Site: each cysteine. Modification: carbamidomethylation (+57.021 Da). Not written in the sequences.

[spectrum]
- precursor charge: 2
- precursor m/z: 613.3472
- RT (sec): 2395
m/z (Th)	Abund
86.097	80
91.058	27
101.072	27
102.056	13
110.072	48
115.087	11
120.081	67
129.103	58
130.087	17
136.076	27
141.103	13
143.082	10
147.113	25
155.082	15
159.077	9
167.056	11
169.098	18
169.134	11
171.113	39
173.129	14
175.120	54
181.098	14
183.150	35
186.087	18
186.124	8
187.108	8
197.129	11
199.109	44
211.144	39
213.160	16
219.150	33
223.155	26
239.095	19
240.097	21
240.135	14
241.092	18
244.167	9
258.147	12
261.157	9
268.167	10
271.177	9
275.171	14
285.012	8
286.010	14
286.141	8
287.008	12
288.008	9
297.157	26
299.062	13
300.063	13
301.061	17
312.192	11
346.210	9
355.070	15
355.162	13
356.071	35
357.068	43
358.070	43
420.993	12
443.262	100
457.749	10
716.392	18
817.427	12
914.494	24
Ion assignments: 147.113 [y1 +K] | 275.171 [y2 +Q] | 346.210 [y3 +A] | 443.262 [y4 +P] | 716.392 [y7 +SSV] | 914.494 [y9 +PT] | 457.749 [y9^2] | 211.144 [b2 +LP] | 312.192 [b3 +T] | 129.103 [y1-18] | 130.087 [y1-17] | 258.147 [y2-17] | 183.150 [a2] | 268.167 [internal VPA] | 286.141 [internal PTS] | 297.157 [internal PAQ] | 86.097 [immonium L/I] | 101.072 [immonium Q]
Candidate sequences:
* LPTPTSSVPAQK [99%]
Calculated mass: 1224.6714 Da | Precursor error: +6.9 ppm | Matched intensity: 36% | Cleavages seen: 7 of 11 | From protein: WW domain-containing adapter protein with coiled-coil (WAC, Q9BTA9) | Residues: 291-302 | Precursor neutral mass: 1224.680 Da | Stretches of unproven order: L1-P2, P4-T5, S6-V8

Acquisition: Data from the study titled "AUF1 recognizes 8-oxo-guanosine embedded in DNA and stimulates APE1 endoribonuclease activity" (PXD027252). Species sampled: Homo sapiens. For digestion, trypsin was used. Note that the data were acquired on Q Exactive with HCD fragmentation.